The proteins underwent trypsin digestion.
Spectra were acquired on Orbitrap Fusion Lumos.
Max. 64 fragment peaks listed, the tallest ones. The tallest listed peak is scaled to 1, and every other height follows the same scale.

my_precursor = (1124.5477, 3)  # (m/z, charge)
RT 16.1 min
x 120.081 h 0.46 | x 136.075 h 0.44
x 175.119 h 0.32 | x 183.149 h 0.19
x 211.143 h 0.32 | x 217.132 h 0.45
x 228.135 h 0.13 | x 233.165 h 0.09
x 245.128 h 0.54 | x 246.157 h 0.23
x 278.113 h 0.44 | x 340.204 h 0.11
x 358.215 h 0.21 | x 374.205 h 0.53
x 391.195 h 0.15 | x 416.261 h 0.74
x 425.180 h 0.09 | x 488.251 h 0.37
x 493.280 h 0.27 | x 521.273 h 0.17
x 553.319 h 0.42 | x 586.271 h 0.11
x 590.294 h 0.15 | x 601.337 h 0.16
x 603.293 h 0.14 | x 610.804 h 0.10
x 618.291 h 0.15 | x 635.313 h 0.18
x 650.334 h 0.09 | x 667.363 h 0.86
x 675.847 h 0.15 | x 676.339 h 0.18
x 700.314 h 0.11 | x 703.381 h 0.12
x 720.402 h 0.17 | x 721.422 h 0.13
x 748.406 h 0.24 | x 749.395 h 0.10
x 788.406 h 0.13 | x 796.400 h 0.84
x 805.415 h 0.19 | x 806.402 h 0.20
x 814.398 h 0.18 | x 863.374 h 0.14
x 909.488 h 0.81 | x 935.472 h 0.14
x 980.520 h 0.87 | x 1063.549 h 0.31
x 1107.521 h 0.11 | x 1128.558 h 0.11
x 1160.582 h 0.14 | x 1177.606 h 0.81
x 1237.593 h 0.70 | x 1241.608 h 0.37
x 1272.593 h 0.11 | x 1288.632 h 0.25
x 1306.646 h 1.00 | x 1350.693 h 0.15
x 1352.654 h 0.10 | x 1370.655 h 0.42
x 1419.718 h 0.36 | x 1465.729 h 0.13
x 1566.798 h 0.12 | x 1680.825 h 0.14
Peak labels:
mz,ion
175.119,y1 +R
246.157,y2 +A
416.261,y4 +GL
553.319,y5 +H
667.363,y6 +N
796.400,y7 +E
909.488,y8 +L
980.520,y9 +A
1241.608,y11 +NM[Oxidation]
1370.655,y12 +E
245.128,b2 +FP
358.215,b3 +L
521.273,b4 +Y
635.313,b5 +N
748.406,b6 +L
805.415,b7 +G
1237.593,b11
1350.693,b12 +L
650.334,y6-NH3
1177.606,y11-CH4SO
1306.646,y12-CH4SO
1352.654,y12-H2O
1465.729,y13-H2O
1566.798,y14-CH4SO
340.204,b3-H2O
618.291,b5-NH3
788.406,b7-NH3
935.472,b8-NH3
217.132,a2
493.280,a4
720.402,a6
183.149,int. PL-CO
211.143,int. PL
228.135,int. NL
278.113,int. YN
374.205,int. PLY
391.195,int. LYN
425.180,int. YNF
488.251,int. PLYN
601.337,int. PLYNL
120.081,F immonium
136.075,Y immonium
Sequence: FPLYNLGFGNNLNYNFLENM[Oxidation]ALENHGLAR [almost certain, 98%]
PTMs: oxidation on M20 | Formula: C153H223N41O44S | Calculated monoisotopic mass: 3370.6193 Da | Bonds covered: 18 of 28 | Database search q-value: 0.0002 | Residues whose order the peaks leave open: F1-P2, F8-N11, N13-L17, N19-M20, G26-L27